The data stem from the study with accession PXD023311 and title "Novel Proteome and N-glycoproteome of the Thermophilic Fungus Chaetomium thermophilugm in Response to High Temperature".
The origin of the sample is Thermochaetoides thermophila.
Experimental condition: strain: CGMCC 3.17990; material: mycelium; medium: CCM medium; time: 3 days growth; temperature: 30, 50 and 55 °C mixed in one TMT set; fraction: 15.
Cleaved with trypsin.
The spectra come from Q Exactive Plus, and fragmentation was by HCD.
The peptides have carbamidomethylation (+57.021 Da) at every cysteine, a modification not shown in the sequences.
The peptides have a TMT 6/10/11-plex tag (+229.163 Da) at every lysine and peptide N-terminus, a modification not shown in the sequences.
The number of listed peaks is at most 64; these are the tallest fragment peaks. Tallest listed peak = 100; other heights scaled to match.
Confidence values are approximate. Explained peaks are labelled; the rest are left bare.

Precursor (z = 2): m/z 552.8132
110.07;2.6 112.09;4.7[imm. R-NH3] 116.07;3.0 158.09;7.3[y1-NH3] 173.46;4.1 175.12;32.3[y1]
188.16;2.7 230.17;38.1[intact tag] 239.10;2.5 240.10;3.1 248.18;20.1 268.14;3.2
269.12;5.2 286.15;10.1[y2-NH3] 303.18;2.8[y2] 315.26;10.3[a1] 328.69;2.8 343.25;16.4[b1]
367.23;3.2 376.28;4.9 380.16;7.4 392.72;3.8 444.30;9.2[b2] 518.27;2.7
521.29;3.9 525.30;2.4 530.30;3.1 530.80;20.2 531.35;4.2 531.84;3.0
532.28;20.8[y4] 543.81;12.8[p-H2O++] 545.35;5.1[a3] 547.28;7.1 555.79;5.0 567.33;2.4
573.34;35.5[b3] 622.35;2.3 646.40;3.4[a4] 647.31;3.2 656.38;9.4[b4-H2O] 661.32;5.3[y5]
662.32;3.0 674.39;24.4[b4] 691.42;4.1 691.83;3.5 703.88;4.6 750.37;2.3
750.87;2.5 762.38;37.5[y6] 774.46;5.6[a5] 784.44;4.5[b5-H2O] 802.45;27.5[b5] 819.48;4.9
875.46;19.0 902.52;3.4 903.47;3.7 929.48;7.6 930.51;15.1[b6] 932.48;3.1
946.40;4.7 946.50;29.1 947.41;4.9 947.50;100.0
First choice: LTETQQR (secure, 99%)
Mods: only the fixed ones
Calculated monoisotopic mass: 1103.6138 Da
Intensity explained: 51%
Cleavages seen: 6 of 6
Source protein: Phosphoglycerate mutase family-like protein (CTHT_0044310, G0S927)
Taxon: Chaetomium thermophilum
Order not shown by the fragments: none